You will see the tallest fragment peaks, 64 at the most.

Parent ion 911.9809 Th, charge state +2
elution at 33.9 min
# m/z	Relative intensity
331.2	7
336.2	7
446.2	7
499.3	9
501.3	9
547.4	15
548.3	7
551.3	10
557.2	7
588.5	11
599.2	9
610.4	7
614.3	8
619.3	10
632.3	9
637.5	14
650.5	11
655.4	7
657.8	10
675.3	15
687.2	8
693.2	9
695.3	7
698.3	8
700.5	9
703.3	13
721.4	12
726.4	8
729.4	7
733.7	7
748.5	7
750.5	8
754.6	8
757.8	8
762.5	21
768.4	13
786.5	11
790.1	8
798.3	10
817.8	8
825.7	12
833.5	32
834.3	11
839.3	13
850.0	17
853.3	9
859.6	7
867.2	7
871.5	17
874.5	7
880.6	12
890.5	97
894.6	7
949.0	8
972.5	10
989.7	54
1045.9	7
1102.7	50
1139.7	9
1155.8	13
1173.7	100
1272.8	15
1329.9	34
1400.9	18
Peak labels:
336.2  b3
551.3  b6
588.5  y6
632.3  b7-H2O
650.5  b7
675.3  y7
703.3  b8-H2O
721.4  b8
762.5  y8
833.5  y9
834.3  y9 isotope
890.5  y10
972.5  b11-H2O
989.7  y11
1102.7  y12
1155.8  y13-H2O
1173.7  y13
1272.8  y14
1329.9  y15
1400.9  y16
Best match: GYDSAGVALVGASSGLTVAK
Conf.: 0.99
Modified residues: none | Theoretical neutral mass: 1821.9472 Da | Precursor error: +0.0 ppm | Cleavages seen: 12 of 19

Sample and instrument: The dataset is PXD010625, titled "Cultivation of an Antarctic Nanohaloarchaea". Recorded for this sample: run type: fraction series; organism: Candidatus Nanohaloarchaeum antarcticus with Halorubrum lacusprofundi (enrichment co-culture); material: cells (whole cell protein extract); extract: SDS-PAGE gel slice, in-gel trypsin digest; fraction: gel slice 95-175 kDa. Proteolysis was carried out with trypsin. Recorded on Orbitrap Fusion Lumos. Fragment masses are of low resolution, good to about 0.5 m/z.